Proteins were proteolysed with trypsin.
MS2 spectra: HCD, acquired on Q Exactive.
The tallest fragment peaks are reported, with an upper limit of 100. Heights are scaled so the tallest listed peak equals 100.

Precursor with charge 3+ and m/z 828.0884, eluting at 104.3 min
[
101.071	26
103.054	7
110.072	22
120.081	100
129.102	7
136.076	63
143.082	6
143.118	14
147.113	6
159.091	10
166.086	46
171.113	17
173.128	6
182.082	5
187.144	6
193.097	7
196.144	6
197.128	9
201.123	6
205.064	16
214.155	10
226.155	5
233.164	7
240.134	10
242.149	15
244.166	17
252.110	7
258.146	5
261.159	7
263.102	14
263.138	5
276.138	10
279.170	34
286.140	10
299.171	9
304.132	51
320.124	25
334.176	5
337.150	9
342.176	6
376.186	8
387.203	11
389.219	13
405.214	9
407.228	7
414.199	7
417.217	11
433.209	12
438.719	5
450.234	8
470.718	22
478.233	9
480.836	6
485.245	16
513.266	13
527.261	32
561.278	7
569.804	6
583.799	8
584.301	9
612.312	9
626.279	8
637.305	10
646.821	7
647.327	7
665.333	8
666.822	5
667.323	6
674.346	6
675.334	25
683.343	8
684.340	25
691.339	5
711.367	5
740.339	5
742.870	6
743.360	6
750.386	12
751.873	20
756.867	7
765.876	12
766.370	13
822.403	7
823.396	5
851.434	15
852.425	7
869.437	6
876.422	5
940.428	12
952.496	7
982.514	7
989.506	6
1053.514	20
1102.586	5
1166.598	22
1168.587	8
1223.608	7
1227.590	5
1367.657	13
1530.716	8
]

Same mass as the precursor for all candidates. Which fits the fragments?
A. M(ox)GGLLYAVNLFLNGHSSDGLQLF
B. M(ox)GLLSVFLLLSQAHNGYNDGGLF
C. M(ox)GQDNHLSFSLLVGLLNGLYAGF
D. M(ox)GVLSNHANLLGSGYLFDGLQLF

D, which is M(ox)GVLSNHANLLGSGYLFDGLQLF. Matched ions (b and y): 5 for A, 3 for B, 2 for C and 16 for D.

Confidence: confident, 99%
Fragment annotation: 120.081 [immonium F] | 136.076 [immonium Y] | 304.132 [b3] | 166.086 [y1] | 279.170 [y2] | 527.261 [b10^2] | 101.071 [immonium Q] | 675.334 [y6-17] | 684.340 [b14^2] | 320.124 [FDG internal] | 110.072 [immonium H] | 1166.598 [b11] | 470.718 [b9^2] | 1053.514 [b10] | 171.113 [LG internal] | 205.064 [b2] | 242.149 [LQ internal] | 263.102 [FD internal] | 143.118 [LG-28 internal] | 389.219 [y3-18] | 433.209 [LFDG internal] | 765.876 [b15^2] | 940.428 [b9] | 417.217 [b4] | 240.134 [b3-64] | 276.138 [a3] | 286.140 [DGL internal] | 214.155 [LQ-28 internal] | 299.171 [ANL internal] | 612.312 [b12^2] | 584.301 [b11^2 iso1] | 376.186 [LFD internal] | 583.799 [b11^2] | 1223.608 [b12] | 407.228 [y3] | 414.199 [DGLQ internal] | 647.327 [b13-18^2 iso1] | 252.110 [NH internal] | 646.821 [b13-18^2] | 756.867 [b15-18^2] | 261.159 [y2-18] | 201.123 [LS internal] | 674.346 [y6-18] | 173.128 [LS-28 internal] | 334.176 [GYL internal] | 258.146 [LGS internal]